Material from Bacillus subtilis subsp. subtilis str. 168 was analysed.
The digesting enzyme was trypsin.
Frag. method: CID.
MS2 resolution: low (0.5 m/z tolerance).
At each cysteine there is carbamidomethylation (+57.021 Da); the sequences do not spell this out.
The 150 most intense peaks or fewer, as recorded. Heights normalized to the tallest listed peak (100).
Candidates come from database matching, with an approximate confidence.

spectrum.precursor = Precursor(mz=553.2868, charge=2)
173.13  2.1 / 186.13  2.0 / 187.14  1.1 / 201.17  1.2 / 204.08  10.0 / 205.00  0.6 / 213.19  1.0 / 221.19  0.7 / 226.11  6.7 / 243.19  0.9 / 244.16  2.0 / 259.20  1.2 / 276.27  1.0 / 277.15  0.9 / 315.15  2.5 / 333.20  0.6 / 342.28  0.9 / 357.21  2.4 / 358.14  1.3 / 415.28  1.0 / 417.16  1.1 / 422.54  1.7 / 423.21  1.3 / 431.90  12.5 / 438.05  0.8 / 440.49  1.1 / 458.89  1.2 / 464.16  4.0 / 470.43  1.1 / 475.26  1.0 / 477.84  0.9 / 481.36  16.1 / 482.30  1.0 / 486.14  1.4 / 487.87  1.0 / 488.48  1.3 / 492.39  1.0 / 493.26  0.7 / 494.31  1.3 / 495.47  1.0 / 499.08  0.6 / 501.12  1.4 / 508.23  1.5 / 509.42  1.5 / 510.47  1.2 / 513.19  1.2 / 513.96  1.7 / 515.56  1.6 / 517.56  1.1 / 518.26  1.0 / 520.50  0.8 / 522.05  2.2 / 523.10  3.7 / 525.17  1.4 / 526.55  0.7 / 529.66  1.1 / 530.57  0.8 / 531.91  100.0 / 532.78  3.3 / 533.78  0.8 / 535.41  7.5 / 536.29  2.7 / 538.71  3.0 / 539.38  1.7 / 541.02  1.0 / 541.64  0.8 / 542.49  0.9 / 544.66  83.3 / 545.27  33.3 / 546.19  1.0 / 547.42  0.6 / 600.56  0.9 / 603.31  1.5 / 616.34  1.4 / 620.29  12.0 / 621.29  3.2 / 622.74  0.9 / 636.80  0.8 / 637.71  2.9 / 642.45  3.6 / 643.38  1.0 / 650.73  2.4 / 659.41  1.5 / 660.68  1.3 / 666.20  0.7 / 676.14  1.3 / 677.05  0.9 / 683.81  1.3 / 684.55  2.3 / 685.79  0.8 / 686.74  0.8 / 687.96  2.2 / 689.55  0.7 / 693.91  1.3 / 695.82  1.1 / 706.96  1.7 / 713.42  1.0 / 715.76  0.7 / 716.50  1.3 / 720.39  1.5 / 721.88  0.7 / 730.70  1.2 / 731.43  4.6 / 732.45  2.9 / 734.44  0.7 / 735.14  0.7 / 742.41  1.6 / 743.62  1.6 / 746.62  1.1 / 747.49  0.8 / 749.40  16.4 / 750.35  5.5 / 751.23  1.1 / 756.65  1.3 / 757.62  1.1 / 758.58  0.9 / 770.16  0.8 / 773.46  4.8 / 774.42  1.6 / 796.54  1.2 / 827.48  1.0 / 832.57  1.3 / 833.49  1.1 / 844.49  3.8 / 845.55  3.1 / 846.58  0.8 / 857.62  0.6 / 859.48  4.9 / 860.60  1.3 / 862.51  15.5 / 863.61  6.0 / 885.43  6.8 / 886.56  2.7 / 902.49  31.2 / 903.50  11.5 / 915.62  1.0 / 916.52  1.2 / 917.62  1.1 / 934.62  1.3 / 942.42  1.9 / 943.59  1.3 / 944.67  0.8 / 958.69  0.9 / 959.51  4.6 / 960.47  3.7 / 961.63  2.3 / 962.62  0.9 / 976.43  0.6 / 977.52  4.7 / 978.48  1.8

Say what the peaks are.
[(204.08, "y2 +GK"), (464.16, "y4 +ME"), (620.29, "y5 +R"), (749.40, "y6 +E"), (862.51, "y7 +L"), (431.90, "y7++"), (481.36, "y8++ +V"), (357.21, "b3 +[Carbamyl]-TVL"), (642.45, "b5 +ER"), (773.46, "b6 +M"), (902.49, "b7 +E"), (959.51, "b8 +G"), (186.13, "y2-H2O"), (315.15, "y3-H2O"), (731.43, "y6-H2O"), (844.49, "y7-H2O"), (226.11, "b2-H2O"), (885.43, "b7-NH3"), (544.66, "prec-H2O++"), (621.29, "y5 isotope"), (643.38, "b5 isotope"), (750.35, "y6 isotope"), (774.42, "b6 isotope"), (863.61, "y7 isotope"), (886.56, "b7-NH3 isotope"), (903.50, "b7 isotope")]

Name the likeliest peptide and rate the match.
1) [Carbamyl]-TVLERMEGK (90%)